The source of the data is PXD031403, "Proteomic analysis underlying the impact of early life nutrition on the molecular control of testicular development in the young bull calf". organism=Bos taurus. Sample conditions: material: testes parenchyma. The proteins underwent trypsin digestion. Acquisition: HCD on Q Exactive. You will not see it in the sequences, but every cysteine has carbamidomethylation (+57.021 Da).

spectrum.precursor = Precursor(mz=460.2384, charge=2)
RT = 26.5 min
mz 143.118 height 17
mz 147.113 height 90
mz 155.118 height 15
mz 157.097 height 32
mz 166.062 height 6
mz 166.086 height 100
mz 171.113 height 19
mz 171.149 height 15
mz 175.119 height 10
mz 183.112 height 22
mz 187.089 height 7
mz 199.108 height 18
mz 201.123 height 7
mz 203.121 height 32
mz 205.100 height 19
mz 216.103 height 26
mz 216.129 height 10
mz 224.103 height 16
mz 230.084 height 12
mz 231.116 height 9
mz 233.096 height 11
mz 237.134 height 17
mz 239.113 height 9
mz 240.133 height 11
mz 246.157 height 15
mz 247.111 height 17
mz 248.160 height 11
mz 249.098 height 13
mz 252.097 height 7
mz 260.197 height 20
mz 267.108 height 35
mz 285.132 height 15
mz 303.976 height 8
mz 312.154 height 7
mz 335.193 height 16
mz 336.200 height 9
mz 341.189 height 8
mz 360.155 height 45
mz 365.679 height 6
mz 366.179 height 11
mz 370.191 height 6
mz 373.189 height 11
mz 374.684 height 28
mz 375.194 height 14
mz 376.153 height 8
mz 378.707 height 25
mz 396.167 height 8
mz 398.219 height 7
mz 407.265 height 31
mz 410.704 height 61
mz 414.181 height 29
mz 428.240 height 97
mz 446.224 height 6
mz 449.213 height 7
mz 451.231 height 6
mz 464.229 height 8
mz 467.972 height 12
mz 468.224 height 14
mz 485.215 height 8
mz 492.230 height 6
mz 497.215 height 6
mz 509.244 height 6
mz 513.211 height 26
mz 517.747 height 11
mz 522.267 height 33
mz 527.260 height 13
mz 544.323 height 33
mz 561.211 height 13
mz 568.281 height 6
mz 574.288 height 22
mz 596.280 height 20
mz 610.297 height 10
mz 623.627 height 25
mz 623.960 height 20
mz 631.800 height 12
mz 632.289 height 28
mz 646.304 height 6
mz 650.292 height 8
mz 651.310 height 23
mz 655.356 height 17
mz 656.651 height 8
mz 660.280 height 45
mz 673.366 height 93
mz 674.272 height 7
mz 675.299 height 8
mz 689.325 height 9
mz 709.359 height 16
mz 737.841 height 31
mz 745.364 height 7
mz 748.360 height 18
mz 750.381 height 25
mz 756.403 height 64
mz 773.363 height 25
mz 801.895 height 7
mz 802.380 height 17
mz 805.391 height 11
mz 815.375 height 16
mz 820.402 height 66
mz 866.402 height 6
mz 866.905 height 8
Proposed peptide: VM[Oxidation]EHFIK, confident, 99%
Modifications: oxidation on M2; Formula: C42H66N10O11S; Intensity explained: 43%; Backbone bonds with an ion: 6 of 6; Protein match: Endoplasmic reticulum chaperone BiP (HSPA5, Q0VCX2); Location: 263-269; Neutral mass: 918.462 Da; Order not fixed by the main ion series: none
Annotation: {"p-CH4SO++": 428.240, "y5": 673.366, "y1": 147.113, "y6": 820.402, "y6-CH4SO": 756.403, "y6++": 410.704, "b5": 660.280, "y4": 544.323, "y3": 407.265, "a5": 632.289, "b4": 513.211, "y6-CH4SO++": 378.707, "b6": 773.363, "b2-CH4SO": 183.112, "b5-CH4SO": 596.280, "y2": 260.197, "y5-H2O": 655.356, "b2": 247.111, "int M[Oxidation]EHF": 561.211, "int EHFI": 527.260, "b3": 376.153, "a4": 485.215, "b4-CH4SO": 449.213, "int HFI": 398.219, "a6": 745.364, "b3-CH4SO": 312.154, "p-H2O++": 451.231}